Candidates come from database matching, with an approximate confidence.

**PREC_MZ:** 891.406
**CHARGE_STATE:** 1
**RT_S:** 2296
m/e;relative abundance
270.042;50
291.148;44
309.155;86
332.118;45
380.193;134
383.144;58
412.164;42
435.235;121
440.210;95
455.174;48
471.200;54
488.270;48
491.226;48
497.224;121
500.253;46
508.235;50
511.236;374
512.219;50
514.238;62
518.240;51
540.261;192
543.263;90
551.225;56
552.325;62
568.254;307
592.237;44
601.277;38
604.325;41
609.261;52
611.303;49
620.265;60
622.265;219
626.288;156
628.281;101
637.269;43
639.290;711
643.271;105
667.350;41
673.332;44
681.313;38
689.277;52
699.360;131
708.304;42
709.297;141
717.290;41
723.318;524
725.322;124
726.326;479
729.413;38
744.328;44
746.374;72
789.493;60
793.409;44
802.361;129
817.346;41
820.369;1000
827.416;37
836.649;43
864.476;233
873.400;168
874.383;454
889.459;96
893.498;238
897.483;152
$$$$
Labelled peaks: 512.219 y5, 723.318 y7, 820.369 y8, 380.193 b4, 511.236 b5, 568.254 b6, 639.290 b7, 726.326 b8, 802.361 y8-H2O, 551.225 b6-NH3, 622.265 b7-NH3, 708.304 b8-H2O, 709.297 b8-NH3, 540.261 a6, 611.303 a7, 873.400 precursor-H2O, 874.383 precursor-NH3, 309.155 int(PPN), 471.200 int(PNMGA), 497.224 int(PPNMG)
Interpretation: APPNMGASF 99%
PTMs: none | Formula: C39H58N10O12S | Order not shown by the fragments: P3-N4

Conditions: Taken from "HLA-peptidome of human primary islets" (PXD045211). Organism of origin: Homo sapiens. Conditions of this sample: material: pancreatic islets; clinical group: non-diabetic donor; treatment: none (untreated); extract: HLA class I-bound peptides (W6/32 immunoprecipitation). Digestion enzyme: none used. MS instrument: timsTOF SCP.